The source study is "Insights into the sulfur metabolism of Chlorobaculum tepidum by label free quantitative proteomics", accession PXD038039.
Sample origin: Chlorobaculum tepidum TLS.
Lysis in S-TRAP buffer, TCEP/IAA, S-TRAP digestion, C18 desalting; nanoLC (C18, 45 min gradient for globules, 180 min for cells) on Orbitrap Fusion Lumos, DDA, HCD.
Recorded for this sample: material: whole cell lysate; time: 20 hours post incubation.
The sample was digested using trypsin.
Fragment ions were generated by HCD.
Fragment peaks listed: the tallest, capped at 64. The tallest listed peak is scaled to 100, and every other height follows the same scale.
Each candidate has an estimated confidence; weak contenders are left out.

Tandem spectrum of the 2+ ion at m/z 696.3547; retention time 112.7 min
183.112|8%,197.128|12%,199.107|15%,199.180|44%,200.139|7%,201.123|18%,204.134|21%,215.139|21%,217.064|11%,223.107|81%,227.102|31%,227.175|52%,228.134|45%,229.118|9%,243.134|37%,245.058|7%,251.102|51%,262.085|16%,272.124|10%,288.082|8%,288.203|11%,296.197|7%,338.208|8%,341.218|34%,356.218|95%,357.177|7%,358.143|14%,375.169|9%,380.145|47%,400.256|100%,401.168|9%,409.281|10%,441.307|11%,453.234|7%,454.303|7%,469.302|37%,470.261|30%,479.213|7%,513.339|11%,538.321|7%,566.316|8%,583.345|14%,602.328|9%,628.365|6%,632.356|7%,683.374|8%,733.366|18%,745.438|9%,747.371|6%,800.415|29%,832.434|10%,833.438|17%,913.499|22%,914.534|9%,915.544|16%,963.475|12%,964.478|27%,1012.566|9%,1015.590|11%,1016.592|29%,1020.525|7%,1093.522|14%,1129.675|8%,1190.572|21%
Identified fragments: y2 204.134; y4 400.256; y5 513.339; y6 628.365; y8 800.415; y9 913.499; y10 1012.566; b2 251.102; b3 380.145; b4 479.213; a2 223.107; int GDD 288.082; int LGDD 401.168
Call: SYEVLGDDIPVGK
Assignment confidence: 99%
Modified residues: none | Formula: C62H98N14O22 | Intensity explained: 31% | Bond coverage: 8 of 12 | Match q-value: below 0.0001 | Order not shown by the fragments: S1-Y2, G6-D7, P10-V11, G12-K13
Looks chimeric with: VTPEMVMAQVER [z=2] - b2 201.123; y5 602.328; y6 733.366; y7 832.434; y8 963.475